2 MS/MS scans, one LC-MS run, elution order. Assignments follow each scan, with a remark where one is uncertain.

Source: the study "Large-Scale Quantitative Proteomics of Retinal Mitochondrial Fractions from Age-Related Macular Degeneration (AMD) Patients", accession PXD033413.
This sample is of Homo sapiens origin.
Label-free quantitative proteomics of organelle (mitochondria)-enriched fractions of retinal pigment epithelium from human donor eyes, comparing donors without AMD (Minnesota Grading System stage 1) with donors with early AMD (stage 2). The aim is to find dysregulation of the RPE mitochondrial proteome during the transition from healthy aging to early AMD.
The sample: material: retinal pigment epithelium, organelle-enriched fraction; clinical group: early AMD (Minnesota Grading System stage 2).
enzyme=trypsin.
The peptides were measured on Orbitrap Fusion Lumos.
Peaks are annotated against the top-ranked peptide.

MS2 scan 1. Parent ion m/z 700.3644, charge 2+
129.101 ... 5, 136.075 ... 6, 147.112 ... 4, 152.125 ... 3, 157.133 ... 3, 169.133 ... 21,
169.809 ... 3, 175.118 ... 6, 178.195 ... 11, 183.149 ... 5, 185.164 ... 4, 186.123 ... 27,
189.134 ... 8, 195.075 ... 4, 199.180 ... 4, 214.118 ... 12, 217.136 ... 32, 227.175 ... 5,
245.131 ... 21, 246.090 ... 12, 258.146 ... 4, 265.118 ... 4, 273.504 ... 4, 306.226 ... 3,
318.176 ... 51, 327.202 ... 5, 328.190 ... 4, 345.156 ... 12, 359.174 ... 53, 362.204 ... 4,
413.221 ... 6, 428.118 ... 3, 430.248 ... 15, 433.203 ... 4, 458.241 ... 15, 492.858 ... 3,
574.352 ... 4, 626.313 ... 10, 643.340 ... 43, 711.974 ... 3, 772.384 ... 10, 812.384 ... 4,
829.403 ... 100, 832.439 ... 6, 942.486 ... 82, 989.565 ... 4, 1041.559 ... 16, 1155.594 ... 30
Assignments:
mz,ion
175.118,y(1)+
318.176,y(2)+
433.203,y(3)+
643.340,y(5)+
772.384,y(6)+
829.403,y(7)+
942.486,y(8)+
1041.559,y(9)+
1155.594,y(10)+
245.131,b(2)+
359.174,b(3)+
458.241,b(4)+
626.313,y(5)-NH3+
217.136,a(2)+
430.248,a(4)+
186.123,int. NV-CO
214.118,int. NV
246.090,int. MN
327.202,int. NVI
345.156,int. MNV
Proposed peptide: IMNVIGEPIDE[+14.0157]R
Est. probability: 0.65
Not ruled out: IMNVIGEPIDER[+14.0157] (confidence 0.20)
The peaks do not settle the modification site.

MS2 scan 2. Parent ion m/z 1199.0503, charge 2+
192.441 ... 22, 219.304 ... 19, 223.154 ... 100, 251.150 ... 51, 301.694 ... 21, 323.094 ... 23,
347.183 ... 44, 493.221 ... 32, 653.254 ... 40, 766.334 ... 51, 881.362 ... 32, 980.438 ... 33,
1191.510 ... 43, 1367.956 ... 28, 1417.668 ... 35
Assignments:
mz,ion
493.221,y(3)+
653.254,y(4)+
766.334,y(5)+
881.362,y(6)+
980.438,y(7)+
251.150,b(2)+
1191.510,b(10)+
1417.668,b(12)+
347.183,b(3)-H2O+
223.154,a(2)+
Proposed peptide: HINTYEDNGFLIVDLC[+57.0215]C[+57.0215]WK
Est. probability: 0.90
Not ruled out: none found
Monoisotopic mass: 2396.0929 Da; Error: -2.9 ppm; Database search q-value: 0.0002; Termini: one end was not made by the enzyme